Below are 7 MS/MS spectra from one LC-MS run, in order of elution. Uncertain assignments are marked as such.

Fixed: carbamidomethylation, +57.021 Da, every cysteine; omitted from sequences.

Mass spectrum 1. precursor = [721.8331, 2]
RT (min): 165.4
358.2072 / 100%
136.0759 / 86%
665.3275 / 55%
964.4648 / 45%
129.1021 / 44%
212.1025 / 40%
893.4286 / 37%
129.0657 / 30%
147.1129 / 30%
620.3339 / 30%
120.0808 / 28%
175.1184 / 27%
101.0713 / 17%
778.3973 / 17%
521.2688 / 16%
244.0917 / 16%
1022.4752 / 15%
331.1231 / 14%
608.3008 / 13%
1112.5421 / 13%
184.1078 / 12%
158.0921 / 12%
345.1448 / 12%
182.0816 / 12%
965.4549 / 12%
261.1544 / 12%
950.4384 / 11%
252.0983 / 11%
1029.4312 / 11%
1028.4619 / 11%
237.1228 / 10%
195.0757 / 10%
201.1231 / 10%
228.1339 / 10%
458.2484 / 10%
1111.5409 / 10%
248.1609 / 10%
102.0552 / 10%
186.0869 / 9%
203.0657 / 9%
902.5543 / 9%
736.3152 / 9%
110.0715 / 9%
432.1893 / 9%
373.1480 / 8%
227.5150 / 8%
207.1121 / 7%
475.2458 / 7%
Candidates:
#1 GADSFADIGSYPNK isolated at M+1 (confident, 99%)
Mods: none | Monoisotopic mass: 1440.6521 Da | Intensity explained: 67% | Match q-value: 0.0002
What each peak is:
358.2072 / 100% <y3>
136.0759 / 86% <imm(Y)>
665.3275 / 55% <y6>
964.4648 / 45% <y9>
129.1021 / 44% <y1-18>
212.1025 / 40% <int PN>
893.4286 / 37% <y8>
129.0657 / 30% <b2>
147.1129 / 30% <y1>
620.3339 / 30% <unknown>
120.0808 / 28% <imm(F)>
175.1184 / 27% <unknown>
101.0713 / 17% <a2>
778.3973 / 17% <y7>
521.2688 / 16% <y4>
244.0917 / 16% <b3>
1022.4752 / 15% <unknown>
331.1231 / 14% <b4>
608.3008 / 13% <y5>
1112.5421 / 13% <y10 isotope>
184.1078 / 12% <int PN-28>
158.0921 / 12% <unknown>
345.1448 / 12% <unknown>
182.0816 / 12% <unknown>
965.4549 / 12% <unknown>
261.1544 / 12% <y2>
950.4384 / 11% <unknown>
252.0983 / 11% <unknown>
1029.4312 / 11% <unknown>
1028.4619 / 11% <unknown>
237.1228 / 10% <unknown>
195.0757 / 10% <unknown>
201.1231 / 10% <unknown>
228.1339 / 10% <unknown>
458.2484 / 10% <unknown>
1111.5409 / 10% <y10>
248.1609 / 10% <unknown>
102.0552 / 10% <unknown>
186.0869 / 9% <unknown>
203.0657 / 9% <int DS>
902.5543 / 9% <unknown>
736.3152 / 9% <unknown>
110.0715 / 9% <unknown>
432.1893 / 9% <unknown>
373.1480 / 8% <unknown>
227.5150 / 8% <unknown>
207.1121 / 7% <unknown>
475.2458 / 7% <unknown>

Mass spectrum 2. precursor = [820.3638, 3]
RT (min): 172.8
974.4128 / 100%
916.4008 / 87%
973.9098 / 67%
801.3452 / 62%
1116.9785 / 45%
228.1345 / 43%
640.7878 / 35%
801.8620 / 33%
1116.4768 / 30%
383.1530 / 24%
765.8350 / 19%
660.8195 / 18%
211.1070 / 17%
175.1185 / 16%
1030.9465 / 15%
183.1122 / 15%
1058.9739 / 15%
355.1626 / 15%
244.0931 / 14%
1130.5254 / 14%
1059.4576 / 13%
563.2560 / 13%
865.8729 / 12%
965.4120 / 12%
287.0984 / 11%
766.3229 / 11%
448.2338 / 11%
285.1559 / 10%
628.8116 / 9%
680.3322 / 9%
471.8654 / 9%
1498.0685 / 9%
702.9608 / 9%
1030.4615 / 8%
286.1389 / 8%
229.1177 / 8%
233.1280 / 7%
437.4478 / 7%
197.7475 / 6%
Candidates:
#1 LNN[Deamidated]GIDTEASYPYEGRDDICR (tentative, 40%)
#2 anything else (tentative, 60%)
What each peak is:
974.4128 / 100% <y16^2+ isotope>
916.4008 / 87% <y15^2+>
973.9098 / 67% <y16^2+>
801.3452 / 62% <y13^2+>
1116.9785 / 45% <y19^2+ isotope>
228.1345 / 43% <b2>
640.7878 / 35% <y10^2+>
801.8620 / 33% <unknown>
1116.4768 / 30% <y19^2+>
383.1530 / 24% <b4-17>
765.8350 / 19% <y12^2+>
660.8195 / 18% <unknown>
211.1070 / 17% <b2-17>
175.1185 / 16% <y1>
1030.9465 / 15% <unknown>
183.1122 / 15% <unknown>
1058.9739 / 15% <y18^2+>
355.1626 / 15% <unknown>
244.0931 / 14% <unknown>
1130.5254 / 14% <unknown>
1059.4576 / 13% <unknown>
563.2560 / 13% <y4>
865.8729 / 12% <y14^2+>
965.4120 / 12% <y16-17^2+>
287.0984 / 11% <int NN[Deamidated]G>
766.3229 / 11% <unknown>
448.2338 / 11% <y3>
285.1559 / 10% <unknown>
628.8116 / 9% <unknown>
680.3322 / 9% <unknown>
471.8654 / 9% <unknown>
1498.0685 / 9% <unknown>
702.9608 / 9% <unknown>
1030.4615 / 8% <y17^2+>
286.1389 / 8% <int N[Deamidated]GI>
229.1177 / 8% <int ID>
233.1280 / 7% <unknown>
437.4478 / 7% <unknown>
197.7475 / 6% <unknown>

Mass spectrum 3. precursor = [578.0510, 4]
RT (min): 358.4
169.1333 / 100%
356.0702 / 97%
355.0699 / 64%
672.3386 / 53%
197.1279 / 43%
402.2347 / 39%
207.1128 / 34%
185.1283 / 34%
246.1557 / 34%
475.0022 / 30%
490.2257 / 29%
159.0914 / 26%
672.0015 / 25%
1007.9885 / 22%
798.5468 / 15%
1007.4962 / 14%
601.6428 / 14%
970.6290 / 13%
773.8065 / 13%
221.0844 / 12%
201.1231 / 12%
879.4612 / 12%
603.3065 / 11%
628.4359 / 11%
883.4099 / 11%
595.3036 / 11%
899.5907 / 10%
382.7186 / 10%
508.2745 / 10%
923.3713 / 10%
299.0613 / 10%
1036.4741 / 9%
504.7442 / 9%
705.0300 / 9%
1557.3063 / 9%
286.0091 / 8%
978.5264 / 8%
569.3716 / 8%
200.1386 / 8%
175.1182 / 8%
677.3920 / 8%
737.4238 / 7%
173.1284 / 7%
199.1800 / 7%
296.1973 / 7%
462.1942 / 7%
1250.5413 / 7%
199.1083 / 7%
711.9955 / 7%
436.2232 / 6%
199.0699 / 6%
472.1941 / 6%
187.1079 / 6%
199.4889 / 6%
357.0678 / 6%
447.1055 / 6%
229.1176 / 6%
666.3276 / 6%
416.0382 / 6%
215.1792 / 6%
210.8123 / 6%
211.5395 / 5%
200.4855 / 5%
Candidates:
#1 VPVPDERYDFLVDSFKPASK (fairly confident, 90%)
Mods: none | Monoisotopic mass: 2308.1739 Da | Precursor mass error: +0.4 ppm | Intensity explained: 33% | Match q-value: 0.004
What each peak is:
169.1333 / 100% <a2>
356.0702 / 97% <unknown>
355.0699 / 64% <unknown>
672.3386 / 53% <y17^3+ isotope>
197.1279 / 43% <b2>
402.2347 / 39% <y4>
207.1128 / 34% <unknown>
185.1283 / 34% <unknown>
246.1557 / 34% <unknown>
475.0022 / 30% <unknown>
490.2257 / 29% <unknown>
159.0914 / 26% <unknown>
672.0015 / 25% <y17^3+>
1007.9885 / 22% <unknown>
798.5468 / 15% <unknown>
1007.4962 / 14% <y17^2+>
601.6428 / 14% <unknown>
970.6290 / 13% <unknown>
773.8065 / 13% <unknown>
221.0844 / 12% <unknown>
201.1231 / 12% <unknown>
879.4612 / 12% <y8>
603.3065 / 11% <unknown>
628.4359 / 11% <unknown>
883.4099 / 11% <unknown>
595.3036 / 11% <unknown>
899.5907 / 10% <unknown>
382.7186 / 10% <y7^2+>
508.2745 / 10% <b5>
923.3713 / 10% <unknown>
299.0613 / 10% <unknown>
1036.4741 / 9% <unknown>
504.7442 / 9% <unknown>
705.0300 / 9% <y18^3+>
1557.3063 / 9% <unknown>
286.0091 / 8% <unknown>
978.5264 / 8% <y9>
569.3716 / 8% <unknown>
200.1386 / 8% <unknown>
175.1182 / 8% <unknown>
677.3920 / 8% <y6>
737.4238 / 7% <unknown>
173.1284 / 7% <unknown>
199.1800 / 7% <unknown>
296.1973 / 7% <b3>
462.1942 / 7% <unknown>
1250.5413 / 7% <unknown>
199.1083 / 7% <unknown>
711.9955 / 7% <unknown>
436.2232 / 6% <unknown>
199.0699 / 6% <unknown>
472.1941 / 6% <unknown>
187.1079 / 6% <unknown>
199.4889 / 6% <unknown>
357.0678 / 6% <unknown>
447.1055 / 6% <unknown>
229.1176 / 6% <unknown>
666.3276 / 6% <b11^2+>
416.0382 / 6% <unknown>
215.1792 / 6% <unknown>
210.8123 / 6% <unknown>
211.5395 / 5% <unknown>
200.4855 / 5% <unknown>

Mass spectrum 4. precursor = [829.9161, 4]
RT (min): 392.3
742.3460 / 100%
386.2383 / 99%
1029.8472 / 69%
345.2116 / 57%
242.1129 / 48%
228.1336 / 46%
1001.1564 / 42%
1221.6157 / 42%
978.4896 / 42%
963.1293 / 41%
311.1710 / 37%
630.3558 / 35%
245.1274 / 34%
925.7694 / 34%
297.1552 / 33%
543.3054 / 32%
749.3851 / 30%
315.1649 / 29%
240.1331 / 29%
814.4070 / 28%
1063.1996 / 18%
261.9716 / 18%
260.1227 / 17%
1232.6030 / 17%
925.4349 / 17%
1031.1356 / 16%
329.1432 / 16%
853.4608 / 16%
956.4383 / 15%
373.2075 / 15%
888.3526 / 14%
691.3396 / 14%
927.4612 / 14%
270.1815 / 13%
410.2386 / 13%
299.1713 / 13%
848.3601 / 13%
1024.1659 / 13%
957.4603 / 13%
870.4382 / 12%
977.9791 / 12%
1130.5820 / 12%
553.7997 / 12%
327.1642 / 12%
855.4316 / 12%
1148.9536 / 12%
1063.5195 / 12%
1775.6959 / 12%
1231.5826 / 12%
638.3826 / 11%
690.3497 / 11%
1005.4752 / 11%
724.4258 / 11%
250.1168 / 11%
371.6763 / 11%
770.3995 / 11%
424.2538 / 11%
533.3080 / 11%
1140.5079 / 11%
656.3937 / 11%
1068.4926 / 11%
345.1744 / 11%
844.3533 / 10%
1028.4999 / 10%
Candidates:
#1 GAVSIIFRGDSEQAEQEYIDKFSNPFPAAK isolated at M+2 (fairly confident, 90%)
Mods: none | Monoisotopic mass: 3313.6255 Da | Intensity explained: 44% | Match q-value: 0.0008
What each peak is:
742.3460 / 100% <unknown>
386.2383 / 99% <y4>
1029.8472 / 69% <y27^3+>
345.2116 / 57% <unknown>
242.1129 / 48% <unknown>
228.1336 / 46% <b3>
1001.1564 / 42% <unknown>
1221.6157 / 42% <y11>
978.4896 / 42% <y9>
963.1293 / 41% <y25^3+>
311.1710 / 37% <unknown>
630.3558 / 35% <y6>
245.1274 / 34% <unknown>
925.7694 / 34% <y24^3+ isotope>
297.1552 / 33% <b4-18>
543.3054 / 32% <unknown>
749.3851 / 30% <y13^2+>
315.1649 / 29% <b4>
240.1331 / 29% <int PAA>
814.4070 / 28% <y8-17>
1063.1996 / 18% <unknown>
261.9716 / 18% <unknown>
260.1227 / 17% <unknown>
1232.6030 / 17% <b12>
925.4349 / 17% <y24^3+>
1031.1356 / 16% <unknown>
329.1432 / 16% <int EQA>
853.4608 / 16% <unknown>
956.4383 / 15% <unknown>
373.2075 / 15% <unknown>
888.3526 / 14% <unknown>
691.3396 / 14% <unknown>
927.4612 / 14% <unknown>
270.1815 / 13% <unknown>
410.2386 / 13% <b5-18>
299.1713 / 13% <unknown>
848.3601 / 13% <unknown>
1024.1659 / 13% <unknown>
957.4603 / 13% <unknown>
870.4382 / 12% <unknown>
977.9791 / 12% <y17^2+>
1130.5820 / 12% <unknown>
553.7997 / 12% <y10^2+>
327.1642 / 12% <unknown>
855.4316 / 12% <unknown>
1148.9536 / 12% <unknown>
1063.5195 / 12% <unknown>
1775.6959 / 12% <unknown>
1231.5826 / 12% <unknown>
638.3826 / 11% <unknown>
690.3497 / 11% <unknown>
1005.4752 / 11% <unknown>
724.4258 / 11% <unknown>
250.1168 / 11% <unknown>
371.6763 / 11% <unknown>
770.3995 / 11% <unknown>
424.2538 / 11% <unknown>
533.3080 / 11% <y5>
1140.5079 / 11% <unknown>
656.3937 / 11% <unknown>
1068.4926 / 11% <unknown>
345.1744 / 11% <unknown>
844.3533 / 10% <unknown>
1028.4999 / 10% <unknown>

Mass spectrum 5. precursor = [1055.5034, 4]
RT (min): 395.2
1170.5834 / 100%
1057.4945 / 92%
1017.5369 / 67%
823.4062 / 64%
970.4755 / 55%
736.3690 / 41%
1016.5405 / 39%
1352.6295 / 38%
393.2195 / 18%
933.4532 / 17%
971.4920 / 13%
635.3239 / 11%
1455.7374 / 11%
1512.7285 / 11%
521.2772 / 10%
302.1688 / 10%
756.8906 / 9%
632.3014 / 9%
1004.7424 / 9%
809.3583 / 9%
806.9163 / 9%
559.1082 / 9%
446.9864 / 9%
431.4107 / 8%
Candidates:
#1 SITPYDKQPQWEDITDSTEIIDEGN[Deamidated]GILSFSTNQFAR isolated at M+2 (fairly confident, 85%)
#2 anything else (doubtful, 15%)
Mods: deamidation on N25 | Monoisotopic mass: 4215.9760 Da | Intensity explained: 69%
What each peak is:
1170.5834 / 100% <y10>
1057.4945 / 92% <y9>
1017.5369 / 67% <unknown>
823.4062 / 64% <y7>
970.4755 / 55% <y8>
736.3690 / 41% <y6>
1016.5405 / 39% <unknown>
1352.6295 / 38% <unknown>
393.2195 / 18% <y3>
933.4532 / 17% <b8>
971.4920 / 13% <unknown>
635.3239 / 11% <y5>
1455.7374 / 11% <y13>
1512.7285 / 11% <y14>
521.2772 / 10% <y4>
302.1688 / 10% <b3>
756.8906 / 9% <y14^2+>
632.3014 / 9% <int PYDKQ>
1004.7424 / 9% <unknown>
809.3583 / 9% <unknown>
806.9163 / 9% <unknown>
559.1082 / 9% <unknown>
446.9864 / 9% <unknown>
431.4107 / 8% <unknown>

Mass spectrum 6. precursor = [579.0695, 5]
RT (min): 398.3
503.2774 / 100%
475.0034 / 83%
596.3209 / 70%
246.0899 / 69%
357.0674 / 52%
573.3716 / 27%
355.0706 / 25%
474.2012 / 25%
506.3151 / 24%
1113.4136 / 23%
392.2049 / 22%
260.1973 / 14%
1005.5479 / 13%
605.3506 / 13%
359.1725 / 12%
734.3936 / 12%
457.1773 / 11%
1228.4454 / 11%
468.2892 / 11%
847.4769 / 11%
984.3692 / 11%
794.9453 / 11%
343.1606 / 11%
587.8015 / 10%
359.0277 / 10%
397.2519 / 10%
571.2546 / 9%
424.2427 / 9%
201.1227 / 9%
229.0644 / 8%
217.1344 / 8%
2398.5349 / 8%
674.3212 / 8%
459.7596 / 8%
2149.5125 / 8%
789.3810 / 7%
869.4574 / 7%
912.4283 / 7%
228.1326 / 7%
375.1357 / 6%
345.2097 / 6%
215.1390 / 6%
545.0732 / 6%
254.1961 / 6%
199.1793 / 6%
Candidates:
#1 MNLDPFEDHNDEEIWSALEHAHLK isolated at M+1 (confident, 98%)
Mods: none | Monoisotopic mass: 2889.3028 Da | Intensity explained: 52% | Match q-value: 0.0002
What each peak is:
503.2774 / 100% <y9^2+>
475.0034 / 83% <unknown>
596.3209 / 70% <y10^2+>
246.0899 / 69% <b2>
357.0674 / 52% <unknown>
573.3716 / 27% <unknown>
355.0706 / 25% <unknown>
474.2012 / 25% <b4>
506.3151 / 24% <unknown>
1113.4136 / 23% <unknown>
392.2049 / 22% <unknown>
260.1973 / 14% <y2>
1005.5479 / 13% <y9>
605.3506 / 13% <y5>
359.1725 / 12% <b3>
734.3936 / 12% <y6>
457.1773 / 11% <b4-17>
1228.4454 / 11% <unknown>
468.2892 / 11% <y4>
847.4769 / 11% <y7>
984.3692 / 11% <unknown>
794.9453 / 11% <unknown>
343.1606 / 11% <int NLD>
587.8015 / 10% <y10-17^2+>
359.0277 / 10% <unknown>
397.2519 / 10% <y3>
571.2546 / 9% <b5>
424.2427 / 9% <y7^2+>
201.1227 / 9% <unknown>
229.0644 / 8% <b2-17>
217.1344 / 8% <unknown>
2398.5349 / 8% <unknown>
674.3212 / 8% <unknown>
459.7596 / 8% <y8^2+>
2149.5125 / 8% <unknown>
789.3810 / 7% <unknown>
869.4574 / 7% <unknown>
912.4283 / 7% <unknown>
228.1326 / 7% <int NL>
375.1357 / 6% <unknown>
345.2097 / 6% <unknown>
215.1390 / 6% <unknown>
545.0732 / 6% <unknown>
254.1961 / 6% <unknown>
199.1793 / 6% <unknown>

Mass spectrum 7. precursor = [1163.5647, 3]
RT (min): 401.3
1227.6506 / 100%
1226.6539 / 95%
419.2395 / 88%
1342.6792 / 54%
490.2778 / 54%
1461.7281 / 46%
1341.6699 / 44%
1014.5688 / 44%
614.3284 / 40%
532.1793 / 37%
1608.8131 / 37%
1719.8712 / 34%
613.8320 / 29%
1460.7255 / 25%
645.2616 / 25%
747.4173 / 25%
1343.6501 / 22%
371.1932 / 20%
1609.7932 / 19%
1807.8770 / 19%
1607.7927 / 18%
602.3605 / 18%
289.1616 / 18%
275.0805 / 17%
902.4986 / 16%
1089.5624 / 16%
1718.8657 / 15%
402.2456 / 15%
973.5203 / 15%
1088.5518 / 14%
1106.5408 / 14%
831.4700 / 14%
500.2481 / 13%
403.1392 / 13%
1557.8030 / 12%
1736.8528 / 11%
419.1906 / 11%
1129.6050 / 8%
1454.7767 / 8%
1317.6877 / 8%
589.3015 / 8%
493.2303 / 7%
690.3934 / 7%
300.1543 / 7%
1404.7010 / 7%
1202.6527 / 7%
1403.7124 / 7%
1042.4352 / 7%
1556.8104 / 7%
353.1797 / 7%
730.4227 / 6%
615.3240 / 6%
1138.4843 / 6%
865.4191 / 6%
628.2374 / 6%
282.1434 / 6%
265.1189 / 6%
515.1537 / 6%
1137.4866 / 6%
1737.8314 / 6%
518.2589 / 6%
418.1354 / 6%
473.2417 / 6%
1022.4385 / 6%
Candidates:
#1 NCQEIFTFNPSATTGVYTIDPDGPLGSIAPFR isolated at M+3 (fairly confident, 90%)
Mods: only the fixed ones | Monoisotopic mass: 3484.6609 Da | Intensity explained: 64%
What each peak is:
1227.6506 / 100% <y12 isotope>
1226.6539 / 95% <y12>
419.2395 / 88% <y3>
1342.6792 / 54% <y13 isotope>
490.2778 / 54% <y4>
1461.7281 / 46% <unknown>
1341.6699 / 44% <y13>
1014.5688 / 44% <y10>
614.3284 / 40% <y12^2+ isotope>
532.1793 / 37% <b4>
1608.8131 / 37% <unknown>
1719.8712 / 34% <y16 isotope>
613.8320 / 29% <y12^2+>
1460.7255 / 25% <unknown>
645.2616 / 25% <b5>
747.4173 / 25% <y7>
1343.6501 / 22% <unknown>
371.1932 / 20% <int QEI>
1609.7932 / 19% <unknown>
1807.8770 / 19% <unknown>
1607.7927 / 18% <unknown>
602.3605 / 18% <unknown>
289.1616 / 18% <unknown>
275.0805 / 17% <b2>
902.4986 / 16% <unknown>
1089.5624 / 16% <unknown>
1718.8657 / 15% <y16>
402.2456 / 15% <unknown>
973.5203 / 15% <unknown>
1088.5518 / 14% <unknown>
1106.5408 / 14% <unknown>
831.4700 / 14% <unknown>
500.2481 / 13% <unknown>
403.1392 / 13% <b3>
1557.8030 / 12% <unknown>
1736.8528 / 11% <unknown>
419.1906 / 11% <unknown>
1129.6050 / 8% <y11>
1454.7767 / 8% <y14>
1317.6877 / 8% <unknown>
589.3015 / 8% <unknown>
493.2303 / 7% <int YTID>
690.3934 / 7% <y6>
300.1543 / 7% <unknown>
1404.7010 / 7% <unknown>
1202.6527 / 7% <unknown>
1403.7124 / 7% <unknown>
1042.4352 / 7% <unknown>
1556.8104 / 7% <unknown>
353.1797 / 7% <int QEI-18>
730.4227 / 6% <unknown>
615.3240 / 6% <unknown>
1138.4843 / 6% <b9-17 isotope>
865.4191 / 6% <unknown>
628.2374 / 6% <b5-17>
282.1434 / 6% <unknown>
265.1189 / 6% <int YT>
515.1537 / 6% <b4-17>
1137.4866 / 6% <b9-17>
1737.8314 / 6% <unknown>
518.2589 / 6% <int QEIF>
418.1354 / 6% <int CQE>
473.2417 / 6% <y4-17>
1022.4385 / 6% <b8-18>

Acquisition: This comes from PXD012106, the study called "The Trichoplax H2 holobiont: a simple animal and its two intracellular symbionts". Organism(s): Trichoplax sp. H2. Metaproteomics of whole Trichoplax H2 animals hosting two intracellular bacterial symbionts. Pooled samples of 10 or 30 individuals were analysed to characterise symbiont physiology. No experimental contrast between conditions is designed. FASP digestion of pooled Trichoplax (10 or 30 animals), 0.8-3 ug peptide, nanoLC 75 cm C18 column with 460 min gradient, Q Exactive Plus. Proteolysis: trypsin. Fragmentation was carried out by HCD.